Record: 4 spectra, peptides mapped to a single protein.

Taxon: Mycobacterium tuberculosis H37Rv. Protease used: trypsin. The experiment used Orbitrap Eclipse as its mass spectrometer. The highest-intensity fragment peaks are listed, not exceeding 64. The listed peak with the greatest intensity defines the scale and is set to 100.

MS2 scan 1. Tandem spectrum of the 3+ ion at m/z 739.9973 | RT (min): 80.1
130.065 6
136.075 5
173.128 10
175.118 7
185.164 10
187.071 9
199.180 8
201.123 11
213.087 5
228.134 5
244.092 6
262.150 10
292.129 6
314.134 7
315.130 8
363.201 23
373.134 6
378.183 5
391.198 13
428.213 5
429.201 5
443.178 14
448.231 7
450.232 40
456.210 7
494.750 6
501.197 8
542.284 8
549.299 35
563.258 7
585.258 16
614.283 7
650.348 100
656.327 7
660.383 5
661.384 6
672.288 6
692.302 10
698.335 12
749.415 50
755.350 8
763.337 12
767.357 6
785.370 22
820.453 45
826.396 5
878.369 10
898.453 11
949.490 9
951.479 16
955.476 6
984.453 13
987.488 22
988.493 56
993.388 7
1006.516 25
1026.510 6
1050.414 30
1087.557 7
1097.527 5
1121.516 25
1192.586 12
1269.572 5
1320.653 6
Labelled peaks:
y1 +R	175.118
y2 +S	262.150
y3 +W	448.231
y4 +D	563.258
y5 +E	692.302
y6 +A	763.337
y7 +D	878.369
y8 +D	993.388
y9 +G	1050.414
b5	542.284
b9	984.453
b10 +L	1097.527
a2	199.180
Match: IIEGEPETDLAGDDAEDWSR
ID confidence: confident, 99%
Runners-up: none
Apparently also in the isolation window: LSPDTAAEIGAADGEAVTVSTSR (3+, m/z 740.03): b2 201.123, y3 363.201, y4 450.232, y5 549.299, y6 650.348, b7 656.327, y7 749.415, b8 785.370, y8 820.453, b9 898.453, y9 949.490, b10 955.476, y10 1006.516, b11 1026.510, y12 1192.586

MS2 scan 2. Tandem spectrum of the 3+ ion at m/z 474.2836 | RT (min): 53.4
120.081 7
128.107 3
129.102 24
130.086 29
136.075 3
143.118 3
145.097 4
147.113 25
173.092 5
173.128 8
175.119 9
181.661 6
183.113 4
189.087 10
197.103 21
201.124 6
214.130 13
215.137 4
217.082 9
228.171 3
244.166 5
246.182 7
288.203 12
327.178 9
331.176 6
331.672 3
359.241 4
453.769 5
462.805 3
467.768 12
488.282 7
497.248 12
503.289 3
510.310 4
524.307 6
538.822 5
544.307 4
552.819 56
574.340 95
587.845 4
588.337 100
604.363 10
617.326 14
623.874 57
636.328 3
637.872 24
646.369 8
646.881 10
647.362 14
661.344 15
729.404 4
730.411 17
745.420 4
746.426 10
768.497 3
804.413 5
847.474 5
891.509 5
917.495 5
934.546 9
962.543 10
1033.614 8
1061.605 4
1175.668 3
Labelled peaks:
y1 +K	147.113
y2 +V	246.182
y5++ +LGA	244.166
y8 +PAL	768.497
y9++ +R	462.805
y12++ +PAD	604.363
b2 +GR	214.130
b5 +PAD	497.248
b6++ +R	327.178
b9++ +PAL	467.768
b10++ +L	524.307
b11++ +G	552.819
b12 +A	1175.668
b12++	588.337
b13++ +V	637.872
y1-H2O	129.102
y1-NH3	130.086
y2-H2O	228.171
b2-NH3	197.103
b6-NH3	636.328
b8-NH3	804.413
b9-NH3	917.495
b11-NH3++	544.307
Match: GRPADRPALLGAVK
ID confidence: confident, 99%
Runners-up: none
Apparently also in the isolation window: SEIEEALR (2+, m/z 473.75): y1 175.119, b2 217.082, y2 288.203, y3 359.241, y4 488.282, y5 617.326, y6 730.411

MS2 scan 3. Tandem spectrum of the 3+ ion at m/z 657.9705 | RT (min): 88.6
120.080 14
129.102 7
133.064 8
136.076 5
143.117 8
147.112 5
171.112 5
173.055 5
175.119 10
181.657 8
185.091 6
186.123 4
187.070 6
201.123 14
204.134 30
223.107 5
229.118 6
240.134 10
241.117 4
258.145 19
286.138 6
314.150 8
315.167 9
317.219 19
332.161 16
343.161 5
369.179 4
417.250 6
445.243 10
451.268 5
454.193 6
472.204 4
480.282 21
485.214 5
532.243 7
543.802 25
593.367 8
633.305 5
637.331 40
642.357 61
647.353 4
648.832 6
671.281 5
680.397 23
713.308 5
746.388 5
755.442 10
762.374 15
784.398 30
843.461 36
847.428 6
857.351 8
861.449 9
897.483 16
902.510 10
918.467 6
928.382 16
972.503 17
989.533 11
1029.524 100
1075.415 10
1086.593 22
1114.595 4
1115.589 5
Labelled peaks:
y1 +R	175.119
y3 +YI	451.268
y5 +GE	637.331
y6 +F	784.398
y7 +L	897.483
b4	485.214
b6 +GE	671.281
b8 +GE	857.351
b9 +A	928.382
b10 +M[Oxidation]	1075.415
imm F	120.080
imm Y	136.076
Match: SHLM[Oxidation]GEGEAM[Oxidation]LFGEYIR
ID confidence: confident, 99%
Runners-up: none

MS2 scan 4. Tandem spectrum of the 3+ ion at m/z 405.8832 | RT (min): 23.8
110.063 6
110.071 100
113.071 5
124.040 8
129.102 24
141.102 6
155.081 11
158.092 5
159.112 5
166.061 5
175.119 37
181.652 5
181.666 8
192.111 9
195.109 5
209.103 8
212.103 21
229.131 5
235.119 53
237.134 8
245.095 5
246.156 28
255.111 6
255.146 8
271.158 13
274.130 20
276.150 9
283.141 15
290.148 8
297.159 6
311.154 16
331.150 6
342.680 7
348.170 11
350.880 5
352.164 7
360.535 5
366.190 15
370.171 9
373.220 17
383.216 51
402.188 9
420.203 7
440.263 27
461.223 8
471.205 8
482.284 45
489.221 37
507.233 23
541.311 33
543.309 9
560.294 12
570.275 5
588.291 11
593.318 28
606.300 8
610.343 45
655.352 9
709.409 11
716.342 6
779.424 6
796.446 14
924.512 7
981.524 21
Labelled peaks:
y1 +R	175.119
y2 +A	246.156
y3 +H	383.216
y3++	192.111
y4 +V	482.284
y5 +Q	610.343
y6 +V	709.409
y7 +S	796.446
y9 +GA	924.512
y10 +G	981.524
b2 +HP	235.119
b5 +GGA	420.203
b6 +S	507.233
b7 +V	606.300
y1-NH3	158.092
y2-NH3	229.131
y3-NH3	366.190
y5-NH3	593.318
y5-NH3++	297.159
y7-NH3	779.424
b3-H2O	274.130
b4-H2O	331.150
b5-H2O	402.188
b6-H2O	489.221
b7-H2O	588.291
b8-H2O	716.342
int PG	155.081
int HA	209.103
int PGG	212.103
int VH	237.134
int PGGA	283.141
int PGGAS	370.171
imm H	110.071
Match: HPGGASVQVHAR
ID confidence: confident, 99%
Runners-up: none

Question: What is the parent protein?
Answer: Polyketide synthase Pks13 (pks13, I6X8D2).